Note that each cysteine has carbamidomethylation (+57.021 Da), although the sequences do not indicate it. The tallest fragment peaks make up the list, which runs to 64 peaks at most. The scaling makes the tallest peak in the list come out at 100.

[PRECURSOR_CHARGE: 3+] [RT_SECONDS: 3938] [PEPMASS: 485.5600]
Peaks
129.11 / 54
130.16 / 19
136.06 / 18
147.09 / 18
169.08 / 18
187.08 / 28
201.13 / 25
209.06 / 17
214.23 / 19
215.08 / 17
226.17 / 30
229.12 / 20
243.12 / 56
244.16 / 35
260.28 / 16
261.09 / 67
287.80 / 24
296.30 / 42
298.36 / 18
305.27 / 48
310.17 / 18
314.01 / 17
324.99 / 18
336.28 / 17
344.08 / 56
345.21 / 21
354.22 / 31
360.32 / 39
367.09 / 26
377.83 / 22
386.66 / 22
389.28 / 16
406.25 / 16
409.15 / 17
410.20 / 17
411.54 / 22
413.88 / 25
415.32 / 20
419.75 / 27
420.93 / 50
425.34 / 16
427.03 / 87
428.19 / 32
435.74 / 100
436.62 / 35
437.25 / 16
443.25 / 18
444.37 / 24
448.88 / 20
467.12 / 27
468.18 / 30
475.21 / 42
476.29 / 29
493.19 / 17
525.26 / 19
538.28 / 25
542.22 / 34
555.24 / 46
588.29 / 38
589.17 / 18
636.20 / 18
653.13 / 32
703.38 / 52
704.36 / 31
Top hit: KNS[Phospho]DQVDLDVNK
How sure: high
Formula: C56H96N17O26P | Monoisotopic mass: 1453.6450 Da | Precursor error: +9.0 ppm | Matched intensity: 29% | Bond coverage: 9 of 11 | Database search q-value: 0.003 | Protein: Probable transporter MCH4 (MCH4, Q08268) | Protein's organism: Saccharomyces cerevisiae | Measured neutral mass: 1453.658 Da | Order taken from the database: K1-N2, D4-Q5
Marked peaks: 261.09 is y2, 243.12 is b2, 129.11 is y1-H2O, 703.38 is y6, 555.24 is b5-H3PO4, 475.21 is y4, 360.32 is y3, 588.29 is y5, 653.13 is b5, 704.36 is y6 13C, 214.23 is b4-H3PO4 2+, 147.09 is y1, 589.17 is y5 13C, 636.20 is b5-NH3, 410.20 is b3

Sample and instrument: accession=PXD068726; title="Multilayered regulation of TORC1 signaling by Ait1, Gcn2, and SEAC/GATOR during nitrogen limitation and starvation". organism=Saccharomyces cerevisiae. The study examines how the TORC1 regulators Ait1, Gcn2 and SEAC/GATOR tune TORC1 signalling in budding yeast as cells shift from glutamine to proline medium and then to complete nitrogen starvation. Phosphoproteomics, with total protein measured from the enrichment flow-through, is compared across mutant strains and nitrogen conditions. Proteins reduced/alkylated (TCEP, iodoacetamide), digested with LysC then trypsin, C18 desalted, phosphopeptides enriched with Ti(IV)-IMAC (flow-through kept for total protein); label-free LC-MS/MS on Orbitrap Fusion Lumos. For digestion, trypsin was used. Which instrument? Orbitrap Fusion Lumos. MS2 resolution: low (0.5 m/z tolerance).